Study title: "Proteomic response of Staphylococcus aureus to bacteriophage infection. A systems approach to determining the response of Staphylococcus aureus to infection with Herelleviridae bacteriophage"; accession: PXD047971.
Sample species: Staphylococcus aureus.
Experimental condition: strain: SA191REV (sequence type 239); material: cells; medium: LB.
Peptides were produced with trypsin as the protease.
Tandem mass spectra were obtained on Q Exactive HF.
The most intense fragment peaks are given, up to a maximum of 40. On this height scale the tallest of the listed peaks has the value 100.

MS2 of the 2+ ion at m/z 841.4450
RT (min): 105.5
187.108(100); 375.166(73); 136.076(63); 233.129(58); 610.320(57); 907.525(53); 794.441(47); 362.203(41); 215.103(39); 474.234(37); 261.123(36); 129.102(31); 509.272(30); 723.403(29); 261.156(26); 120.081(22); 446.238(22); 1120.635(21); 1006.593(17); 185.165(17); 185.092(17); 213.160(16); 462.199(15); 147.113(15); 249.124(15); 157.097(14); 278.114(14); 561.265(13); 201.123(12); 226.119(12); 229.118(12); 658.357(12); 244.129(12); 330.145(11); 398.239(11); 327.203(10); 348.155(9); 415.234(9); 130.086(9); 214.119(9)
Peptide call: DVSPYNVLAITFTNK
Posterior probability: 99%
PTMs: none | Theoretical neutral mass: 1680.8723 Da | Error: +1.9 ppm | Intensity explained: 93% | Backbone bonds with an ion: 11 of 14 | Species: Staphylococcus aureus
Labelled peaks: {"147.113": "y1", "261.156": "y2", "362.203": "y3", "509.272": "y4", "610.320": "y5", "723.403": "y6", "794.441": "y7", "907.525": "y8", "1006.593": "y9", "1120.635": "y10", "215.103": "b2", "129.102": "y1-H2O", "130.086": "y1-NH3", "244.129": "y2-NH3", "187.108": "a2", "157.097": "internal-SP-CO", "185.092": "internal-SP", "185.165": "internal-VL-CO", "213.160": "internal-VL", "214.119": "internal-NV", "233.129": "internal-PY-CO", "249.124": "internal-TF", "261.123": "internal-PY", "278.114": "internal-YN", "327.203": "internal-NVL", "330.145": "internal-SPY-H2O", "348.155": "internal-SPY", "375.166": "internal-PYN", "398.239": "internal-NVLA", "462.199": "internal-SPYN", "474.234": "internal-PYNV", "658.357": "internal-PYNVLA", "120.081": "F immonium", "136.076": "Y immonium"}